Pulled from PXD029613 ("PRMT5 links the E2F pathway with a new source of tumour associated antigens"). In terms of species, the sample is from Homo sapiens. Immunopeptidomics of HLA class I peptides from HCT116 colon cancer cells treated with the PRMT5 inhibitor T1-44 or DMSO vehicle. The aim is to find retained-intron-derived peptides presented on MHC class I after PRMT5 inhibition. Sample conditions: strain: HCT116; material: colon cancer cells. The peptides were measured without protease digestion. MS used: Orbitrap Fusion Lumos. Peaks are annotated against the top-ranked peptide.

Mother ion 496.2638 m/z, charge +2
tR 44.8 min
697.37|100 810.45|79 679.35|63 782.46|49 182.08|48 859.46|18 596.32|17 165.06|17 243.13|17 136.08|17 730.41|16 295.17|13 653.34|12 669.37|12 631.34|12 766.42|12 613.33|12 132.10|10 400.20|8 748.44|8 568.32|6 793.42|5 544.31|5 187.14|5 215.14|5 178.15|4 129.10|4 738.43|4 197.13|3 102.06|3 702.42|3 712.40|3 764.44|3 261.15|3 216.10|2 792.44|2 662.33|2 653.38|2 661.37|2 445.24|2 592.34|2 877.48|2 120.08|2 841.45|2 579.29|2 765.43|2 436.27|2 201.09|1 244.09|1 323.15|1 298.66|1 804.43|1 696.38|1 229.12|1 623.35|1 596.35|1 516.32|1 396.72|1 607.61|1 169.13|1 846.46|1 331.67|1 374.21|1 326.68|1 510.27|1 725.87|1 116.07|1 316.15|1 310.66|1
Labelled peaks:
102.06 imm(E)
136.08 imm(Y)
169.13 int(PV-CO)
182.08 y1
187.14 int(TL-CO)
197.13 int(PV)
215.14 int(TL)
216.10 a2
244.09 b2
295.17 y2
298.66 b5(2+)
396.72 b7-H2O(2+)
400.20 b3
568.32 a5
579.29 b5-NH3
592.34 y5
596.32 b5
669.37 a6
679.35 b6-H2O
697.37 b6
748.44 y6
782.46 a7
792.44 b7-H2O
793.42 b7-NH3
810.45 b7
877.48 y7
Candidate: NERPVTLY, almost certain
Elemental formula: C44H70N12O14
Theoretical neutral mass: 990.5134 Da
Mass error: -0.4 ppm
Intensity explained: 70%
Measured neutral mass: 990.513 Da